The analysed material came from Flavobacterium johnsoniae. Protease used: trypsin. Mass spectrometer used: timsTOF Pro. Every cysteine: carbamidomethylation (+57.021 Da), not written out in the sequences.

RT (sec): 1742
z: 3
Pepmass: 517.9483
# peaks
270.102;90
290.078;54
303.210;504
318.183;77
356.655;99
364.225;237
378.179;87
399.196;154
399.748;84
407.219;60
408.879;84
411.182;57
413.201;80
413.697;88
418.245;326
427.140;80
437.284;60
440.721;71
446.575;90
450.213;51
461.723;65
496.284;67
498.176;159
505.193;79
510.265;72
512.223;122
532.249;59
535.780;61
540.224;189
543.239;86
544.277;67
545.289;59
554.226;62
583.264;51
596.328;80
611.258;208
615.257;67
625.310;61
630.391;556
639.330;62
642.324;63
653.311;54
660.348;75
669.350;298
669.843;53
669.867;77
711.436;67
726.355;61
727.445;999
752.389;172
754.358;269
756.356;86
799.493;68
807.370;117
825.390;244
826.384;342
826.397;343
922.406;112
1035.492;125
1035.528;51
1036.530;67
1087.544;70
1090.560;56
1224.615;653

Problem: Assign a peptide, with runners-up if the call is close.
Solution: TIIHCEAPLVDKR 99%

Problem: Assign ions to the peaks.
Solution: int CE = 290.078, y2 = 303.210, y6²⁺ = 364.225, y7²⁺ = 399.748, int IHC = 411.182, b7²⁺ = 413.201, y3 = 418.245, int HCE = 427.140, b8²⁺ = 461.723, int HCEA = 498.176, int IHCE = 540.224, y9²⁺ = 544.277, b5 = 625.310, y5 = 630.391, y11-H2O²⁺ = 660.348, y11²⁺ = 669.350, a6 = 726.355, y6 = 727.445, b6 = 754.358, b7-H2O = 807.370, b7 = 825.390, b9 = 1035.528, y9 = 1087.544, y10 = 1224.615

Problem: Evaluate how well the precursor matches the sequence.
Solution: The error is -0.5 ppm relative to the theoretical m/z of 517.9486.

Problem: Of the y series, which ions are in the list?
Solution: y2, y3, y5, y6, y7, y9, y10 and y11.